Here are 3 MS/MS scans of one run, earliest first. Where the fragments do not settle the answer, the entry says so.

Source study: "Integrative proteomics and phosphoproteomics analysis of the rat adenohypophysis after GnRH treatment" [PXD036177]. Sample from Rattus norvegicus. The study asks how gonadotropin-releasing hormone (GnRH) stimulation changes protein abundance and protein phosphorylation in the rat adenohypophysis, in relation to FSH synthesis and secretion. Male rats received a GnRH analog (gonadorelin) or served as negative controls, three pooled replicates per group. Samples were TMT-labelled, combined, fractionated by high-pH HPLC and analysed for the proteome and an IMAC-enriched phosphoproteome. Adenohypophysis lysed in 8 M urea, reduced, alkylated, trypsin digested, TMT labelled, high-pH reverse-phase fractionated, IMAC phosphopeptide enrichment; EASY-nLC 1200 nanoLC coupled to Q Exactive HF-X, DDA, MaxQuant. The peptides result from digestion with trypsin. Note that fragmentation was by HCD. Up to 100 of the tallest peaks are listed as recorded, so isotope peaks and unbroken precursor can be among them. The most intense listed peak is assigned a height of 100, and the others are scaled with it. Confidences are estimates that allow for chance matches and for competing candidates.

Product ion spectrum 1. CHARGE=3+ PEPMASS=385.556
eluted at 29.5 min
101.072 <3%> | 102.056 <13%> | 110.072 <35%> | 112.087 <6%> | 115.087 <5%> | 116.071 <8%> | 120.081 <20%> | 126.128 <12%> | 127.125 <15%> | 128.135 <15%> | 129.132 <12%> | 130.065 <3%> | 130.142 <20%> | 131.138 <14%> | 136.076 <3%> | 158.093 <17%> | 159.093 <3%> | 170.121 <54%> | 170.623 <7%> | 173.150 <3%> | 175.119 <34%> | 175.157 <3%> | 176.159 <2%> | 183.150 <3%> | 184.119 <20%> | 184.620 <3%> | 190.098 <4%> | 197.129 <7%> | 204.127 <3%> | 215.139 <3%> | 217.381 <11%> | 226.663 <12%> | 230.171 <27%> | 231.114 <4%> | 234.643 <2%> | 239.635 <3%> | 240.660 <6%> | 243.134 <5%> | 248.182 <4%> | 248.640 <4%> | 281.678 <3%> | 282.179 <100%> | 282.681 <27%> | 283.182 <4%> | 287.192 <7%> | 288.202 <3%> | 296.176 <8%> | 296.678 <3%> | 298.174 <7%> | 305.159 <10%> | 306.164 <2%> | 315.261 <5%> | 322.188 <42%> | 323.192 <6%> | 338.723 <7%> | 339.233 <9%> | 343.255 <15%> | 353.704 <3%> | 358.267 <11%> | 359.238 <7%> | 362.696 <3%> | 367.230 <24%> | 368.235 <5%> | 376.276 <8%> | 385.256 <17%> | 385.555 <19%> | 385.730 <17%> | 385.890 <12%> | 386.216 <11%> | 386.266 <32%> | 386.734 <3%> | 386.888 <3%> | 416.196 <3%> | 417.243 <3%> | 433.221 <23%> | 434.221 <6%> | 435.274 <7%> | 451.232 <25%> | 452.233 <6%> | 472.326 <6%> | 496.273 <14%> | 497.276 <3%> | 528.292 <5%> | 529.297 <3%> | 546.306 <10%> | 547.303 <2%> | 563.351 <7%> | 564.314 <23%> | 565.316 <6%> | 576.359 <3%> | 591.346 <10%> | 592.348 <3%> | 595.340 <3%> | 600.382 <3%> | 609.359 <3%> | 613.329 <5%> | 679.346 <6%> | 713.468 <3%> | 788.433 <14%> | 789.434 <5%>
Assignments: none
Shortlist: unassigned

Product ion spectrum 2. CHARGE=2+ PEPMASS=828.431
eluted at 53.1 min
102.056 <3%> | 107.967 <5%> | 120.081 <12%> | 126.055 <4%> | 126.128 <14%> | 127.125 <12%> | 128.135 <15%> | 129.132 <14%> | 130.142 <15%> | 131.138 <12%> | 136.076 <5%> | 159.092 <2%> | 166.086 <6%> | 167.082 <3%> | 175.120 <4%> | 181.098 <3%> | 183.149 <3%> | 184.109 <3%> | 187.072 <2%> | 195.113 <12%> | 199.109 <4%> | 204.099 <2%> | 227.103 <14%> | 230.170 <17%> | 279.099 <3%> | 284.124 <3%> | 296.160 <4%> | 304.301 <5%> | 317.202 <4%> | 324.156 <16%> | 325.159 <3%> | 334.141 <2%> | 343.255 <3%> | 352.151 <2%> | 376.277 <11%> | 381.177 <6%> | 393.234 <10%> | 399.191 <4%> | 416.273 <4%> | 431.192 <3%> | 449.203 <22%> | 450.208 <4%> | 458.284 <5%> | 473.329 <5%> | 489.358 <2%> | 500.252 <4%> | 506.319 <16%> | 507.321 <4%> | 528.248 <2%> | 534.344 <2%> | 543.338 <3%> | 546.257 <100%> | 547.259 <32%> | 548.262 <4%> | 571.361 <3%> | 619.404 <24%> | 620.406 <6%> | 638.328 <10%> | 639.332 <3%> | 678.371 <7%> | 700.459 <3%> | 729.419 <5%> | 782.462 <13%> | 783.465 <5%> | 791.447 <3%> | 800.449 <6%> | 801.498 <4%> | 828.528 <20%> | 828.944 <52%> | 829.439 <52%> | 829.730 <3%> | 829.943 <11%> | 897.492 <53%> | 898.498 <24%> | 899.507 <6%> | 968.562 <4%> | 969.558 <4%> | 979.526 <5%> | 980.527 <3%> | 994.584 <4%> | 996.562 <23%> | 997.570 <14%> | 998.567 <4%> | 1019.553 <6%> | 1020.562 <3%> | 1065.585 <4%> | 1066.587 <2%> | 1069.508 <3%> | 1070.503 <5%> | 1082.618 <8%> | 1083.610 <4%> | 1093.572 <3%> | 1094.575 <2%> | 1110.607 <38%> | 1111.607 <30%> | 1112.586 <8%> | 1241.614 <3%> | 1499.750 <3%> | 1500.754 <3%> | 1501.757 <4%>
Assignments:
- 166.09: y1+ +F
- 352.15: y3+ +EG
- 449.20: y4+ +P
- 546.26: y5+ +P
- 393.23: b1+ +(tmt)-Y
- 506.32: b2+ +L
- 619.40: b3+ +L
- 782.46: b4+ +Y
- 897.49: b5+ +D
- 996.56: b6+ +V
- 1110.61: b7+ +N
- 334.14: y3-H2O+
- 431.19: y4-H2O+
- 528.25: y5-H2O+
- 1093.57: b7-NH3+
- 968.56: a6+
- 187.07: int EG
- 195.11: int PP
- 199.11: int PE-CO
- 227.10: int PE
- 279.10: int YD
- 284.12: int PEG
- 324.16: int PPE
- 381.18: int PPEG
- 102.06: immonium E
- 120.08: immonium F
- 136.08: immonium Y
- 230.17: intact tag
- 126.13: tag reporter
- 127.13: tag reporter
- 128.14: tag reporter
- 129.13: tag reporter
- 130.14: tag reporter
- 131.14: tag reporter
- 325.16: int PPE isotope
- 450.21: y4+ isotope
- 507.32: b2+ isotope
- 547.26: y5+ isotope
- 548.26: y5+ 2nd isotope
- 620.41: b3+ isotope
- 783.47: b4+ isotope
- 898.50: b5+ isotope
- 899.51: b5+ 2nd isotope
- 969.56: a6+ isotope
- 997.57: b6+ isotope
- 998.57: b6+ 2nd isotope
- 1094.58: b7-NH3+ isotope
- 1111.61: b7+ isotope
Shortlist:
1. (tmt)-YLLYDVNPPEGF (99%)
PTMs: a TMT 6/10/11-plex tag on the N-terminus
Chemical formula: C77[13C]4H115N14[15N]O22
Cleavages seen: 10 of 11
Order taken from the database: E10-G11

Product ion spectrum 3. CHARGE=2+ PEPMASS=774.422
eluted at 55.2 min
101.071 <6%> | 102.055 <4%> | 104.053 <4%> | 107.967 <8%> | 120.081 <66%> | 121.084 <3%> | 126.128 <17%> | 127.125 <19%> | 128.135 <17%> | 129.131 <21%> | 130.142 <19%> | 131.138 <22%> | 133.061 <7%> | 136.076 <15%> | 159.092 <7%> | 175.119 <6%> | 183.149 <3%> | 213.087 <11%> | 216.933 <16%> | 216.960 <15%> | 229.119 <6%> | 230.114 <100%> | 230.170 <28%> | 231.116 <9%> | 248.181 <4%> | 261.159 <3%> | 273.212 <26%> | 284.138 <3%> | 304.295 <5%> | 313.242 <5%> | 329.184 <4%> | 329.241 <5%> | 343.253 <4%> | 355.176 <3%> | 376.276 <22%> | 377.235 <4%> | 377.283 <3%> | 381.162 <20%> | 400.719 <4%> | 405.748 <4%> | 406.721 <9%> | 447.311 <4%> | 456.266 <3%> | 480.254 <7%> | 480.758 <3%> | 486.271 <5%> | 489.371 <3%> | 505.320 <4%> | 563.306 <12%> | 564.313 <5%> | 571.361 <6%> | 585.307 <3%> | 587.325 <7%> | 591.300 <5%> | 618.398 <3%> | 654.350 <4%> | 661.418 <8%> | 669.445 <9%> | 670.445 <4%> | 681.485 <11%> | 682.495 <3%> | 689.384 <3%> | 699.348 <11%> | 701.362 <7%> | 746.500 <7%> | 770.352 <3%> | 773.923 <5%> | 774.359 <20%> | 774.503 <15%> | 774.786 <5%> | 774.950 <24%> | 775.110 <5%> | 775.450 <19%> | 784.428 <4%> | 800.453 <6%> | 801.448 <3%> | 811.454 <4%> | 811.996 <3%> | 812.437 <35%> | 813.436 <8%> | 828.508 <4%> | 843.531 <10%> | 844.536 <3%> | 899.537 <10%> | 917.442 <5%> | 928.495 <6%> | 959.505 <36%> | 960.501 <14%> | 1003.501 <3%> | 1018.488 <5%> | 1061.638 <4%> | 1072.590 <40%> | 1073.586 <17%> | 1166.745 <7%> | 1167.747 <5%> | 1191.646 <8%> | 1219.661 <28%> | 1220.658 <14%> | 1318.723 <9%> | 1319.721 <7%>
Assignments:
- 133.06: y1+ +N
- 230.11: y2+ +P
- 329.18: y3+ +V
- 456.27: b2+ +(tmt)-PE
- 585.31: b3+ +E
- 699.35: b4+ +N
- 812.44: b5+ +I
- 959.51: b6+ +F
- 1072.59: b7+ +L
- 1219.66: b8+ +F
- 1318.72: b9+ +V
- 213.09: y2-NH3+
- 261.16: int IF
- 102.06: immonium E
- 120.08: immonium F
- 230.17: intact tag
- 126.13: tag reporter
- 127.13: tag reporter
- 128.14: tag reporter
- 129.13: tag reporter
- 130.14: tag reporter
- 131.14: tag reporter
- 121.08: immonium F isotope
- 231.12: y2+ isotope
- 813.44: b5+ isotope
- 960.50: b6+ isotope
- 1073.59: b7+ isotope
- 1220.66: b8+ isotope
- 1319.72: b9+ isotope
Shortlist:
1. (tmt)-PEENIFLFVPN (99%)
PTMs: a TMT 6/10/11-plex tag on the N-terminus
Chemical formula: C71[13C]4H111N14[15N]O20
Cleavages seen: 9 of 10
Order taken from the database: P1-E2